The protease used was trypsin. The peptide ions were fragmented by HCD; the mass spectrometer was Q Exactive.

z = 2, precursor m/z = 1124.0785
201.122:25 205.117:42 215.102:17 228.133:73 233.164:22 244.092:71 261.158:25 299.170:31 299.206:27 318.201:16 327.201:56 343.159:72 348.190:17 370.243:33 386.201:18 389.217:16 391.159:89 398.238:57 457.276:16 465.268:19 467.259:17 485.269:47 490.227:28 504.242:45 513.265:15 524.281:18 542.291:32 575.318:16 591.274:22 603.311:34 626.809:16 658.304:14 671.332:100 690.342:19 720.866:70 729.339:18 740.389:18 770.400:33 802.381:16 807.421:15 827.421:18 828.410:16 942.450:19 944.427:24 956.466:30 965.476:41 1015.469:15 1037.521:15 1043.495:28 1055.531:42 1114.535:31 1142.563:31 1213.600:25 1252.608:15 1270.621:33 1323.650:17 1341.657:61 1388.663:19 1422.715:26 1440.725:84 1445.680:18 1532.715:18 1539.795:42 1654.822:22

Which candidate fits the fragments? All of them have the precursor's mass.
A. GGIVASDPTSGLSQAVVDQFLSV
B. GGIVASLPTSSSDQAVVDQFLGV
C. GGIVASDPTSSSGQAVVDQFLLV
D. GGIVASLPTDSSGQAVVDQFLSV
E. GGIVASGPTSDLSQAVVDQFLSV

(E)

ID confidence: 0.99
Ion assignments: 201.12: LS internal | 205.12: y2 | 215.10: VD internal | 228.13: b3 | 233.16: FL-CO internal | 244.09: DQ internal | 261.16: FL internal | 299.17: QAV internal | 299.21: a4 | 318.20: y3 | 327.20: b4 | 343.16: VDQ internal | 348.19: FLS internal | 370.24: a5 | 386.20: SQAV internal | 389.22: QFL internal | 391.16: DQF internal | 398.24: b5 | 457.28: a6 | 465.27: y4 | 467.26: b6-H2O | 485.27: b6 | 490.23: VDQF internal | 504.24: DQFL internal | 524.28: b7-H2O | 542.29: b7 | 575.32: y5-H2O | 690.34: y6-H2O | 740.39: b9 | 807.42: y7 | 827.42: b10 | 942.45: b11 | 1037.52: b12-H2O | 1055.53: b12 | 1142.56: b13 | 1252.61: b14-H2O | 1270.62: b14 | 1323.65: b15-H2O | 1341.66: b15 | 1422.72: b16-H2O | 1440.73: b16 | 1539.80: b17 | 1654.82: b18